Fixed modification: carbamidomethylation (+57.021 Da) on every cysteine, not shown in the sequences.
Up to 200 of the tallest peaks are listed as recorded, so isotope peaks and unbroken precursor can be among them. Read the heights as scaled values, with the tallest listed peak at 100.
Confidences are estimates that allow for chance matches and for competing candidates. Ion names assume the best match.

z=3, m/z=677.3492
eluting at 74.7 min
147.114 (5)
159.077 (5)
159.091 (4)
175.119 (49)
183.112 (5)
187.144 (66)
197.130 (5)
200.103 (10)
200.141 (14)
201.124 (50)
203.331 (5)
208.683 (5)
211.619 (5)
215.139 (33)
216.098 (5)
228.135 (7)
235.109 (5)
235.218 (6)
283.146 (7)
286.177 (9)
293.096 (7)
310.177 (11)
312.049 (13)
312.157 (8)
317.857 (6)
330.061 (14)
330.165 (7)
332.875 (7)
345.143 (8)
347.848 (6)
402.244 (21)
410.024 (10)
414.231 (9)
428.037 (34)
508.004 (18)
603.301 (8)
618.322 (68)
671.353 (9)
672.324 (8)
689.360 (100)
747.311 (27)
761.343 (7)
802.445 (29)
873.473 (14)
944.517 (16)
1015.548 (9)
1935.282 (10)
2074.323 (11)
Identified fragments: 175.12 (y1 +R); 402.24 (y3 +LN); 618.32 (y5 +SE); 689.36 (y6 +A); 802.45 (y7 +I); 873.47 (y8 +A); 944.52 (y9 +A); 1015.55 (y10 +A); 215.14 (b2 +TL); 286.18 (b3 +A); 414.23 (b4 +Q); 671.35 (b6 +AW); 672.32 (y6-NH3); 197.13 (b2-H2O); 187.14 (a2); 159.08 (internal AS); 200.10 (internal AQ); 200.14 (internal LN-CO); 216.10 (internal SQ); 228.14 (internal LN); 312.16 (internal SEL-H2O); 330.17 (internal SEL); 345.14 (internal SQE); 159.09 (W immonium)
Proposed peptides:
1) TLAQAWSQEAAAIASELNR (prob. 99%)
Modified residues: none
Mass error: +1.4 ppm
Share of listed intensity explained: 65%
Bonds covered: 12 of 18
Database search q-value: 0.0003
Precursor neutral mass: 2029.026 Da

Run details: Protease for the digest: trypsin.